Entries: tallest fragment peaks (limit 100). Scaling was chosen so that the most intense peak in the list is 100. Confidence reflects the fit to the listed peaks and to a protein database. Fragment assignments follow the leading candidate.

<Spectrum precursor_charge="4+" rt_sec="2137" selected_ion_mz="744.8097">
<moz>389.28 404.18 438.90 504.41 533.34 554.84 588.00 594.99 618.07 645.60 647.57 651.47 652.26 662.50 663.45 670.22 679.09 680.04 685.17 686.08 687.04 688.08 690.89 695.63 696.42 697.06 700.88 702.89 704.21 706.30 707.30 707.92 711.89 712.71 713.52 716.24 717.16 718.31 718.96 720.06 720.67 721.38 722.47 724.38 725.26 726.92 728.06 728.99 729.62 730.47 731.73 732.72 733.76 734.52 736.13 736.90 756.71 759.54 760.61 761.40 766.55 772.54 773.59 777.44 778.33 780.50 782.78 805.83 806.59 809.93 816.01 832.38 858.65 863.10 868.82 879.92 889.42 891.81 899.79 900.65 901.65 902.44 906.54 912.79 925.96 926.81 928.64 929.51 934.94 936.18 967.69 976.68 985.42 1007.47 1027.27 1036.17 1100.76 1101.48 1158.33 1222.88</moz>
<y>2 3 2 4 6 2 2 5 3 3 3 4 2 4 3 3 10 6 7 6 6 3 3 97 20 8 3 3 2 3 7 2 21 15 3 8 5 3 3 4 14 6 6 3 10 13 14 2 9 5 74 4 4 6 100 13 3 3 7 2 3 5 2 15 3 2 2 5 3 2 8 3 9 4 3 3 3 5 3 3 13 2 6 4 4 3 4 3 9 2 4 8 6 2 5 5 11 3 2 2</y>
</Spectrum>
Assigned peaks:
404.18: y3
533.34: y4
707.30: b12-H3PO4 2+
720.67: p-H3PO4 4+
777.44: y6
778.33: y6 M+1
858.65: b22 3+
934.94: b16 2+ or b24 3+
976.68: b17-H2O 2+
1007.47: y8
1100.76: b19 2+
Leading candidate: KREDEEEEEGS[+79.9663]IVNGSTTEDEEQTR, 0.85; or KREDEEEEEGSIVNGS[+79.9663]TTEDEEQTR, 0.10
Molecular formula: C113H183N34O58P; Bond coverage: 4 of 24; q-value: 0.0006; From protein: Nexilin (Nexn, Q7TPW1); Protein positions: 485-509; Organism: Mus musculus; Observed mass: 2975.210 Da

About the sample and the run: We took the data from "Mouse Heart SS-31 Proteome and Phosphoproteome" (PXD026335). Organism of origin: Mus musculus. Conditions of this sample: material: heart; extract: phosphopeptide enrichment (Fe-IMAC); method: LTQ Orbitrap Velos, CID ion trap MS/MS. The digest was prepared with trypsin. The fragments were produced by CID. Expect fragment mass errors of up to 0.5 m/z.